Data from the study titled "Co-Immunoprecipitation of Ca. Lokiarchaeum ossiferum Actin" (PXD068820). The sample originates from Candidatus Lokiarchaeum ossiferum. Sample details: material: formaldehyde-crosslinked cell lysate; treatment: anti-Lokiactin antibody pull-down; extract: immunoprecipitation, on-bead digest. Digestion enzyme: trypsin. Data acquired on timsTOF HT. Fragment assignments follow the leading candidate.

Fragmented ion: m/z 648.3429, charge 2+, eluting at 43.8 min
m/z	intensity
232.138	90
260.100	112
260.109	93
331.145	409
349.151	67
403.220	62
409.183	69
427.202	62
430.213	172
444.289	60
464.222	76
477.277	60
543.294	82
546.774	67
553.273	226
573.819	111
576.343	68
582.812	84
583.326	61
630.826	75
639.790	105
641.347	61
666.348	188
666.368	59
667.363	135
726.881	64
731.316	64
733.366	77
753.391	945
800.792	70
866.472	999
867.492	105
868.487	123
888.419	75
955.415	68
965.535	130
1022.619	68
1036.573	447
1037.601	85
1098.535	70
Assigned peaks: 232.138 is y(2) +GR | 553.273 is y(5) +YAS | 666.348 is y(6) +L | 753.391 is y(7) +S | 866.472 is y(8) +L | 965.535 is y(9) +V | 1036.573 is y(10) +A | 582.812 is y(11) 2+ +Q | 260.109 is b(2) +MQ | 331.145 is b(3) +A | 430.213 is b(4) +V | 543.294 is b(5) +L | 573.819 is y(11)-H2O 2+
Peptide: MQAVLSLYASGR
P(correct): 99%
Mods: none; Precursor mass error: +0.7 ppm; Bond coverage: 8 of 11; From protein: Actin, cytoplasmic 2 (NEF87_003313, A0ABY6HUK8); Taxon: Candidatus Lokiarchaeum; Observed mass: 1294.671 Da; Peptide ends: one end was not made by the enzyme; Residues the ladder does not order: Y8-S10, G11-R12